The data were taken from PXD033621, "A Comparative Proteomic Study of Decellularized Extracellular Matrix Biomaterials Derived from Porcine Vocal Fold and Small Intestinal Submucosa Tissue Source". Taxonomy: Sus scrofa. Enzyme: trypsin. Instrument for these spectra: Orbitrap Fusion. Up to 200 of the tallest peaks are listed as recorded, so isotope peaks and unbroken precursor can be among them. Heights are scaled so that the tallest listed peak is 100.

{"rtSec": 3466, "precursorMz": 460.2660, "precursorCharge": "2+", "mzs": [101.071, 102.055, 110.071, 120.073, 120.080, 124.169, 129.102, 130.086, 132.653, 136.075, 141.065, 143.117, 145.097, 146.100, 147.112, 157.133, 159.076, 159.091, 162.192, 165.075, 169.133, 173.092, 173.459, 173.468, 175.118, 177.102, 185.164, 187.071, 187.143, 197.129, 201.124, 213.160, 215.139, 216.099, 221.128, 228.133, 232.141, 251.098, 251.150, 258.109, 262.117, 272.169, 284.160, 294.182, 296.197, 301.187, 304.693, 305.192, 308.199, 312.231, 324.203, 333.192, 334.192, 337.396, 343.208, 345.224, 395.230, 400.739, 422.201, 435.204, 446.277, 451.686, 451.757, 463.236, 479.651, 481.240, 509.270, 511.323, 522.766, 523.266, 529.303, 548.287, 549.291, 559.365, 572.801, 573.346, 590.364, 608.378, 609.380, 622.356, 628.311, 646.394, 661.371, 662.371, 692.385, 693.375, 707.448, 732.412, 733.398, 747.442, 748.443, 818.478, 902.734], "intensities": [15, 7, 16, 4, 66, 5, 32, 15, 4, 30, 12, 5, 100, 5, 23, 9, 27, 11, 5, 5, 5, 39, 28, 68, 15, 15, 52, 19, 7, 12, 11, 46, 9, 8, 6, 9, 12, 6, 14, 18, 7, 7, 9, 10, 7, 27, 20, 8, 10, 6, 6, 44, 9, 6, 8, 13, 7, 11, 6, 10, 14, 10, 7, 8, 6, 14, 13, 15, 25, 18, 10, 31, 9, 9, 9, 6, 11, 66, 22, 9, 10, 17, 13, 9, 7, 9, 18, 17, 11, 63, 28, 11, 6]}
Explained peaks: 147.112 [y1]; 333.192 [y2]; 446.277 [y3]; 559.365 [y4]; 646.394 [y5]; 747.442 [y6]; 818.478 [y7]; 173.092 [b2]; 129.102 [y1-H2O]; 130.086 [y1-NH3]; 400.739 [y7-H2O 2+]; 145.097 [a2]; 451.757 [prec-NH3 2+]; 159.091 [immonium W]; 146.100 [a2 M+1]; 334.192 [y2 M+1]; 748.443 [y6 M+1]
Peptide call: TATSLLWK (99%)
PTMs: none
Chemical formula: C43H70N10O12
Theoretical neutral mass: 918.5175 Da
Bond coverage: 7 of 7
Stretches of unproven order: none